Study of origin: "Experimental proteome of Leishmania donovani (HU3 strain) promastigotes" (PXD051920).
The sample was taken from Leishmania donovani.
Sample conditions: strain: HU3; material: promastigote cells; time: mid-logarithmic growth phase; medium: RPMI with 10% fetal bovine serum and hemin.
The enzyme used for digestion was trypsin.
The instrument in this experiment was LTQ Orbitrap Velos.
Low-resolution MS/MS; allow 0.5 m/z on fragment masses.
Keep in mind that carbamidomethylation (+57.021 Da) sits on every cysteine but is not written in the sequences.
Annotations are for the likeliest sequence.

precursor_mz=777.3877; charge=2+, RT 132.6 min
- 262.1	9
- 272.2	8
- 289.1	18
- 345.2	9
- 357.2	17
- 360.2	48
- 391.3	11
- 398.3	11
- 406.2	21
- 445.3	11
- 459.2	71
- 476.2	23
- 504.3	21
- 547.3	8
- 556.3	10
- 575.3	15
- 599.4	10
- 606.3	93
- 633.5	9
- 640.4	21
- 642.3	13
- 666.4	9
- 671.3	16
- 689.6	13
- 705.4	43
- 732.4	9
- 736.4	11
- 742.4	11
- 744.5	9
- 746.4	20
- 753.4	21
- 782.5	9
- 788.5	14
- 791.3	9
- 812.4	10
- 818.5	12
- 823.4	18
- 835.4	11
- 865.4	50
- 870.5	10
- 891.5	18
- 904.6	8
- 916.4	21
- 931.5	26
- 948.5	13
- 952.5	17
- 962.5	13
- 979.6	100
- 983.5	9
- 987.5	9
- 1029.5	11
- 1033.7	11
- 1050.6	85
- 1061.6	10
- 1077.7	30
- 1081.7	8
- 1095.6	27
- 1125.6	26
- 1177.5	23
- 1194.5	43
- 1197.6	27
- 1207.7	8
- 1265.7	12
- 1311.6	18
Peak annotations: y2 289.1; y3 360.2; y4 459.2; y5 606.3; y6 705.4; y7 865.4; y8 979.6; y9 1050.6; y10 1197.6; y10^2 599.4; y11 1311.6; b3 357.2; b4 504.3; b5 575.3; b8 948.5; b9 1095.6; b10 1194.5; b11 1265.7; y2-NH3 272.2; y8-NH3 962.5; b6-H2O 671.3; b10-NH3 1177.5; a4 476.2; a5 547.3
Suggested sequence: IENFANCVFVANR (99%)
Monoisotopic mass: 1552.7456 Da; Intensity explained: 60%; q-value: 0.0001; Source protein: Isochorismatase family protein (CGC20_23995, D0VWV0); Residues: 28-40; Protein's organism: Leishmania donovani; Neutral mass: 1552.761 Da; Order not shown by the fragments: I1-E2, N12-R13